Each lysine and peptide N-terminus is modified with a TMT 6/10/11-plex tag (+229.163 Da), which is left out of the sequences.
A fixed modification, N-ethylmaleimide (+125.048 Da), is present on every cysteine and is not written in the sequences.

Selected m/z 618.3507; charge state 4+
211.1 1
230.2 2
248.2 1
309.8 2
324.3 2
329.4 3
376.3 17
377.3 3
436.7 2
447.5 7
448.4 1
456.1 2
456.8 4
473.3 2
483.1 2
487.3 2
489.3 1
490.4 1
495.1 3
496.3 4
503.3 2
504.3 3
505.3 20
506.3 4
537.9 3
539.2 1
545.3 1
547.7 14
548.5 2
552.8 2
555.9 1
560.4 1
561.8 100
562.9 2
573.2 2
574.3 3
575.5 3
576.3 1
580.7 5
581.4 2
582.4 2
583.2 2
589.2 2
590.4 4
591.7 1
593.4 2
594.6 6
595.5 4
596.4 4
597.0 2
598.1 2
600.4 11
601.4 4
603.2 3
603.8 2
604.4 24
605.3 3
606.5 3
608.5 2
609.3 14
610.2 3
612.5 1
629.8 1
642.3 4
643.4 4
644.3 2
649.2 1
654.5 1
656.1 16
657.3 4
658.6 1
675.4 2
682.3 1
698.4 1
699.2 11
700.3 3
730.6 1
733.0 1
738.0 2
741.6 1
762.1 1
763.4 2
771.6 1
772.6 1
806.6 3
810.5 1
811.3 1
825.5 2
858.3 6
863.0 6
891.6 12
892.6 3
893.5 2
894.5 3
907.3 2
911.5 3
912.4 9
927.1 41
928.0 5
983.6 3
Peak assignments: 376.3 -> y1 +K | 656.1 -> y16+++ | 806.6 -> b12++ | 863.0 -> b13++ +L | 891.6 -> b14++ +G | 927.1 -> b15++ +A | 600.4 -> y3-H2O | 505.3 -> y2 or b2 | 699.2 -> y11++ or y17-H2O+++ | 377.3 -> y1 iso1
First choice: QFEQLQAAIHTDLGALEK (99%)
Modifications: only the fixed ones | Chemical formula: C105[13C]8H182N26[15N]2O33 | Theoretical neutral mass: 2469.3633 Da | Matched intensity: 28% | Precursor neutral mass: 2469.374 Da

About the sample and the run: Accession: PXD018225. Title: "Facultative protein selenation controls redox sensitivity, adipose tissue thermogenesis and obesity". The sample was taken from Mus musculus. Cleavage enzyme: trypsin. The measurements used LTQ Orbitrap Velos as the mass spectrometer and CID for fragmentation. Expect fragment mass errors of up to 0.5 m/z.